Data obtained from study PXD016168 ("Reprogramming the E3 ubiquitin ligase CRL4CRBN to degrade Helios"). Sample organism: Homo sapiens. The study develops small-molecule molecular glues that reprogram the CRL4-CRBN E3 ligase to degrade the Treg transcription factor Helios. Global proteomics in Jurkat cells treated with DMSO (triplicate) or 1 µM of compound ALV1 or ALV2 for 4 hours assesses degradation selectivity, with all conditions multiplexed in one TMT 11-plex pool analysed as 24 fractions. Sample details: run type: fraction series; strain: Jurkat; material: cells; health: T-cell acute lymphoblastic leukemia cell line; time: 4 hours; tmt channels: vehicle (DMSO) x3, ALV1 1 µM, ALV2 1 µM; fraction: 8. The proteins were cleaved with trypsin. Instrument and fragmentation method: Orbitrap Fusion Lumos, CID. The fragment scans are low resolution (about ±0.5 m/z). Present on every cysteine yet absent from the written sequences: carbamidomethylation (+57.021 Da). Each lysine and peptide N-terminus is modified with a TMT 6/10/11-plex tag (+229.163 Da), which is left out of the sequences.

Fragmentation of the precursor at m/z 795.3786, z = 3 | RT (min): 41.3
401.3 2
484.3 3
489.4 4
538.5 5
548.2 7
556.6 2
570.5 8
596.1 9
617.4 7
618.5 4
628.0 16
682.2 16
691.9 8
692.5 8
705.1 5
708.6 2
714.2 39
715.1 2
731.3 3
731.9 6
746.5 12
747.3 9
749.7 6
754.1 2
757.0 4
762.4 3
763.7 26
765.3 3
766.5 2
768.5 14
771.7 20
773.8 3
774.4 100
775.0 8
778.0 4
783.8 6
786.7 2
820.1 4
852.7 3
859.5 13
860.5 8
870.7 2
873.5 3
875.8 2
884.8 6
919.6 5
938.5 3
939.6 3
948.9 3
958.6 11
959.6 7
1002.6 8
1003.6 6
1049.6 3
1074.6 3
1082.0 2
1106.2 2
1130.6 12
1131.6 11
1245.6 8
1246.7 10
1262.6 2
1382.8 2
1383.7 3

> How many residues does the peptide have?
19 residues in total.

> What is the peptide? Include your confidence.
1) GNM[Oxidation]PPMEHDGDVIEQSNIR (very likely)

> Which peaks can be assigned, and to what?
401.3 (b2) | 489.4 (y4) | 570.5 (b8++) | 617.4 (y5) | 618.5 (y5 M+1) | 628.0 (b9++) | 691.9 (y12++) | 714.2 (b11++) | 746.5 (y6) | 763.7 (b12++) | 820.1 (b13++) | 859.5 (y7) | 860.5 (y7 M+1) | 870.7 (y15++) | 873.5 (b6) | 958.6 (y8) | 959.6 (y8 M+1) | 1002.6 (b7) | 1003.6 (b7 M+1) | 1130.6 (y10) | 1131.6 (y10 M+1) | 1245.6 (y11) | 1382.8 (y12)

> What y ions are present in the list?
y4, y5, y6, y7, y8, y10, y11, y12 and y15.